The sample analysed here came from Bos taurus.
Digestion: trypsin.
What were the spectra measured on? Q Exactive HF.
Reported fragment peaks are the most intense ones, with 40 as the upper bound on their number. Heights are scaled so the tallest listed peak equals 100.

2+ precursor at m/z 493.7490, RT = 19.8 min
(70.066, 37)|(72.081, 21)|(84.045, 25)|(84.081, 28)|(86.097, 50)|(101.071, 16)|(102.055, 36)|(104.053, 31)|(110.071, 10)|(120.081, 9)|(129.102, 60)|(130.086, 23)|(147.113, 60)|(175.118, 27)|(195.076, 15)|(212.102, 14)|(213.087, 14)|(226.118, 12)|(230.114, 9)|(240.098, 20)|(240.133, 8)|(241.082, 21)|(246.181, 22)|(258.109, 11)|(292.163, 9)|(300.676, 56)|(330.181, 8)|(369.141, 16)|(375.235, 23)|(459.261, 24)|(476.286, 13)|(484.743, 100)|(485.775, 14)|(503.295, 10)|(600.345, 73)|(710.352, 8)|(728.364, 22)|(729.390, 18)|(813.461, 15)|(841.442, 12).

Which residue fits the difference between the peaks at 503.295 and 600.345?
The spacing of 97.050 matches proline (P), whose residue mass is 97.053.

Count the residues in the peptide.
Its length is 8 residues.

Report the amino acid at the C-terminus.
It is arginine (R).

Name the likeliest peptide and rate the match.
{"QEEPQSLR": 0.99}

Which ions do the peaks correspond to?
70.07 is immonium P, 84.05 is immonium E-H2O, 86.10 is immonium L/I, 101.07 is a1, 102.06 is immonium E, 175.12 is y1, 226.12 is PQ internal, 230.11 is a2, 240.10 is b2-H2O, 241.08 is b2-NH3, 258.11 is b2, 292.16 is y5-NH3(2+), 300.68 is y5(2+), 369.14 is b3-H2O, 375.24 is y3, 484.74 is precursor-H2O(2+), 503.30 is y4, 600.35 is y5, 729.39 is y6

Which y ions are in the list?
y1, y3, y4, y5 and y6.

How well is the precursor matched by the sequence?
Error +0.6 ppm vs. calculated m/z 493.7487.